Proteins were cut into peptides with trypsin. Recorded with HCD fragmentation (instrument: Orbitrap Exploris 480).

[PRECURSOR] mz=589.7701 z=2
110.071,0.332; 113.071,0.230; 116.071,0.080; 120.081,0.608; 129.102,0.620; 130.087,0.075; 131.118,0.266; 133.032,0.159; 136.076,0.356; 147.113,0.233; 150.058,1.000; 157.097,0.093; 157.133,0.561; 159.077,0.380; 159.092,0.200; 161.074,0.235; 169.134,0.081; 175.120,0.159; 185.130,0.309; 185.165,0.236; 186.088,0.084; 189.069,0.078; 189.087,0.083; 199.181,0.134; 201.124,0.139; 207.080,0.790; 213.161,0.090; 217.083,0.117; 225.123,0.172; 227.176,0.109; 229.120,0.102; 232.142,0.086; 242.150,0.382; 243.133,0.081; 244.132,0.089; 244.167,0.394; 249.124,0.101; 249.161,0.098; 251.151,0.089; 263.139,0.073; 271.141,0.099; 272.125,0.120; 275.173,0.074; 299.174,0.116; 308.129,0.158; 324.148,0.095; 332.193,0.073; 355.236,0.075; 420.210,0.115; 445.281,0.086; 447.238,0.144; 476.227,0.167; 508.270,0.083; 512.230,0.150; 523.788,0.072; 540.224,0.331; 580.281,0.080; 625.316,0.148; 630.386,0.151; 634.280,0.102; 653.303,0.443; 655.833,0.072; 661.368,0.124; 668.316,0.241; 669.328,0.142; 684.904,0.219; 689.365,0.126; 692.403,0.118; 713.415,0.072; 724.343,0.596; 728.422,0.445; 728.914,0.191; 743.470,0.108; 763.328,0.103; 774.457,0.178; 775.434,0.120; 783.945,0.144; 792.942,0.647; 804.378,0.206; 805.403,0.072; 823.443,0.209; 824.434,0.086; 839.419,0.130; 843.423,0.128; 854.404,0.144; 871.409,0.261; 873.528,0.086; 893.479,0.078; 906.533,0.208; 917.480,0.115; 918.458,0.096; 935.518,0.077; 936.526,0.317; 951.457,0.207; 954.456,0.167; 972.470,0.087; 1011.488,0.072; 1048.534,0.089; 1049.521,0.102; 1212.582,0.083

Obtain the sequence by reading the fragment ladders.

Precursor neutral mass is 1177.526 Da (m/z 589.7701, charge state 2+).

y series | from C-terminus | start H2O + H+ (19.018):
y1 150.058: +131.040 = M
y2 207.080: +57.022 = G
y3 308.129: +101.049 = T
From the final y ion to the full peptide (MH+): 870.40 = a gap (residues unknown)

The b series is read from the N-terminus and starts from a proton (1.007):
b2 217.083: +216.076 = a gap that could be D + T, or E + S
b4 540.224: +323.141 = a gap that could be H + W
b5 653.303: +113.079 = L/I
b6 724.343: +71.040 = A
b7 871.409: +147.066 = F
b8 972.470: +101.061 = T
Interval from the last b ion to the full peptide (MH+ less H2O): 188.05 = a gap that could be G + M

Combined: [216.076 Da][323.141 Da]LAFTGM. These steps give only the mass of each gap. Each L may be isoleucine.

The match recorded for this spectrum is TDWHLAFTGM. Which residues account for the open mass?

216.076 = TD (calculated 216.075)
323.141 = WH (calculated 323.138)
Peptide mass: 1177.523 Da (calculated).

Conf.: 99%
Peak annotations: 150.058 [y1], 207.080 [y2], 308.129 [y3], 217.083 [b2], 540.224 [b4], 653.303 [b5], 724.343 [b6], 871.409 [b7], 972.470 [b8], 189.069 [y2-H2O], 954.456 [b8-H2O], 189.087 [a2], 508.270 [internal-WHLA], 110.071 [Imm-H], 120.081 [Imm-F], 159.092 [Imm-W]